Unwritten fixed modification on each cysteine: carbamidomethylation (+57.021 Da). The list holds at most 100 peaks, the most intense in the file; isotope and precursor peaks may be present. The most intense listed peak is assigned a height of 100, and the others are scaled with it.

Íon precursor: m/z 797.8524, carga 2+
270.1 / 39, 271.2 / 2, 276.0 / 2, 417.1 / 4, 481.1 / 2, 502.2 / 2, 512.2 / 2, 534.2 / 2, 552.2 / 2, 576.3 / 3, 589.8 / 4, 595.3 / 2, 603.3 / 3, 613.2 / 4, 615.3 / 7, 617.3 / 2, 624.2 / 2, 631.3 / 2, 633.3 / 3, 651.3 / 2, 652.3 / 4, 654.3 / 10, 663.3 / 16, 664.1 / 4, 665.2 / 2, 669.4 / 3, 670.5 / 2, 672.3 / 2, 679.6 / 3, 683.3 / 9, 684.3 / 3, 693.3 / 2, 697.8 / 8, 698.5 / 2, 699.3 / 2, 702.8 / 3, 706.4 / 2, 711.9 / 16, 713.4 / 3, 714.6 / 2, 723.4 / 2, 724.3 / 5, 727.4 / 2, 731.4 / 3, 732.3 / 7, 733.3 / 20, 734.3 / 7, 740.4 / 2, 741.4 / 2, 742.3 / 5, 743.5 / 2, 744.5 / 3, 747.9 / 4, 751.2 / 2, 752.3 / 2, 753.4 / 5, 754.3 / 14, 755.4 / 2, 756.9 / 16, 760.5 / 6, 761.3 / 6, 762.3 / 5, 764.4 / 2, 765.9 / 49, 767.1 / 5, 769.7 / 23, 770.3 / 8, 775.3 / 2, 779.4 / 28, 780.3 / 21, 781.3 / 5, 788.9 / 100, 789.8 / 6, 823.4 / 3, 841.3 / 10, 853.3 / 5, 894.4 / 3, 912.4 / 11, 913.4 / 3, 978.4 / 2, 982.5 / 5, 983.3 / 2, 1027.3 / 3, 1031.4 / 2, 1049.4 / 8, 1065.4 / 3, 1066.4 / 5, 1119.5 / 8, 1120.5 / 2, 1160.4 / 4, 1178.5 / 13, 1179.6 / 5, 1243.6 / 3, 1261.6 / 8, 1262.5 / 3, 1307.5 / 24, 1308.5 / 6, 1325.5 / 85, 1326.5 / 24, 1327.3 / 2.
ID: EAFQHEVAHEM[Oxidation]PPG
Conf.: 99%
PTMs: oxidation on M11 | Molecular formula: C69H99N19O23S | Monoisotopic mass: 1593.6882 Da | Explained intensity: 57% | Bonds covered: 10 of 13 | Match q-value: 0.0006 | Measured neutral mass: 1593.690 Da | Cleavage: one end was not made by the enzyme | Residues the ladder does not order: A2-Q4, P13-G14
Fragment assignments: 270.1 y3 +PPG; 417.1 y4 +M[Oxidation]; 683.3 y6 +HE; 754.3 y7 +A; 853.3 y8 +V; 982.5 y9 +E; 1119.5 y10 +H; 733.3 y13++ +AFQ; 613.2 b5; 742.3 b6 +E; 841.3 b7 +V; 912.4 b8 +A; 1049.4 b9 +H; 1178.5 b10 +E; 1325.5 b11 +M[Oxidation]; 663.3 b11++; 711.9 b12++ +P; 724.3 b6-H2O; 823.4 b7-H2O; 894.4 b8-H2O; 1031.4 b9-H2O; 1160.4 b10-H2O; 1307.5 b11-H2O; 654.3 b11-H2O++; 788.9 precursor-H2O++; 684.3 y6 isotope; 743.5 b6 isotope; 755.4 y7 isotope; 913.4 b8 isotope; 983.3 y9 isotope; 1120.5 y10 isotope; 1179.6 b10 isotope; 1326.5 b11 isotope

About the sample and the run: These are CID spectra acquired on Orbitrap Fusion ETD. Fragments were measured at unit resolution, so match them within 0.5 m/z. Source: synthetic peptides.